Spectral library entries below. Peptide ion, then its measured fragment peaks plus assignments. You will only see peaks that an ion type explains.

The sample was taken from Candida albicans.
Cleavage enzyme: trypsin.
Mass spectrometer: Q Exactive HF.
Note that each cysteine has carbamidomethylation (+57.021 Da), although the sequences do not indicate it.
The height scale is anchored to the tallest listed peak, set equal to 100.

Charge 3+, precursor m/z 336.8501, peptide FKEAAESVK
120.081 [100] (imm(F))
129.102 [85] (y1-H2O)
130.086 [50] (y1-NH3)
147.113 [86] (y1)
159.113 [24] (SV-CO internal)
187.108 [7] (SV internal)
201.087 [10] (EA internal)
246.181 [24] (y2)
276.170 [14] (b2)
329.182 [7] (KEA internal)
333.213 [66] (y3)
405.213 [11] (b3)
422.233 [13] (y8-H2O^2)
444.245 [63] (y4-H2O)
462.256 [46] (y4)
476.250 [38] (b4)
533.292 [15] (y5)
547.286 [14] (b5)
604.331 [10] (y6)
715.361 [8] (y7-H2O)
733.372 [8] (y7)
Certainty: 99%

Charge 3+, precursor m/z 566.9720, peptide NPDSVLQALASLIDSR
157.133 [10] (AL-CO internal)
185.128 [7] (AL internal)
262.150 [85] (y2)
377.177 [23] (y3)
490.261 [56] (y4)
495.219 [19] (b5-H2O)
513.230 [19] (b5)
603.345 [28] (y5)
626.313 [26] (b6)
690.377 [91] (y6)
743.403 [11] (y7-H2O)
754.371 [29] (b7)
761.413 [100] (y7)
807.397 [10] (b8-H2O)
808.384 [11] (b8-NH3)
825.408 [59] (b8)
874.497 [17] (y8)
938.491 [7] (b9)
945.534 [16] (y9)
Certainty: 98%

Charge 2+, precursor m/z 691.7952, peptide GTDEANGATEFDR
141.065 [14] (b2-H2O)
159.076 [7] (b2)
175.119 [24] (y1)
199.071 [6] (TD-H2O internal)
203.102 [7] (TE-CO internal)
217.081 [11] (TD internal)
231.097 [11] (TE internal)
245.076 [32] (DE internal)
256.092 [34] (b3-H2O)
274.102 [12] (b3)
290.145 [6] (y2)
316.113 [13] (DEA internal)
375.149 [6] (a4)
385.134 [7] (b4-H2O)
403.145 [13] (b4)
437.213 [20] (y3)
456.172 [14] (b5-H2O)
474.181 [10] (b5)
566.257 [20] (y4)
667.301 [46] (y5)
738.339 [31] (y6)
795.360 [90] (y7)
892.374 [20] (y8-NH3)
909.402 [100] (y8)
980.438 [63] (y9)
1092.461 [6] (y10-NH3)
1109.483 [12] (y10)
1207.482 [6] (y11-NH3)
1224.503 [12] (y11)
Certainty: 99%

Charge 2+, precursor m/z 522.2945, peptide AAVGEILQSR
129.102 [9] (VG-CO internal)
143.081 [13] (b2)
157.097 [4] (VG internal)
175.119 [6] (y1)
187.071 [3] (GE internal)
242.150 [7] (b3)
262.151 [6] (y2)
286.139 [8] (VGE internal)
299.171 [3] (b4)
300.155 [3] (GEI internal)
390.209 [13] (y3)
399.224 [3] (VGEI internal)
428.214 [3] (b5)
451.258 [4] (y8^2)
503.293 [33] (y4)
616.377 [28] (y5)
745.419 [17] (y6)
784.428 [3] (y7-H2O)
802.440 [100] (y7)
901.508 [21] (y8)
Certainty: 99%

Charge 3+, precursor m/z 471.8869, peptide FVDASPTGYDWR
120.081 [88] (imm(F))
136.076 [31] (imm(Y))
175.119 [13] (y1)
219.149 [57] (a2)
247.144 [14] (b2)
361.198 [100] (y2)
438.703 [9] (y7-H2O^2)
476.225 [22] (y3)
520.240 [11] (b5)
639.288 [9] (y4)
696.310 [43] (y5)
797.358 [16] (y6)
876.399 [25] (y7-H2O)
Certainty: 99%

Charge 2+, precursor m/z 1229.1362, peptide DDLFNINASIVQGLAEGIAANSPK
129.102 [13] (y1-H2O)
244.166 [31] (y2)
344.145 [39] (b3)
491.215 [16] (b4)
516.278 [18] (y5)
587.314 [64] (y6)
588.228 [13] (b5-NH3)
605.257 [25] (b5)
700.398 [16] (y7)
701.313 [19] (b6-NH3)
718.337 [55] (b6)
757.419 [37] (y8)
886.388 [20] (b8-NH3)
886.465 [21] (y9)
903.419 [35] (b8)
957.496 [41] (y10)
973.427 [14] (b9-NH3)
1127.600 [75] (y12)
1238.638 [28] (y13-NH3)
1255.660 [66] (y13)
1354.732 [100] (y14)
1467.817 [36] (y15)
1554.850 [58] (y16)
1625.885 [24] (y17)
1626.884 [27] (y17 13C)
1722.902 [18] (y18-NH3)
1739.928 [57] (y18)
Certainty: 99%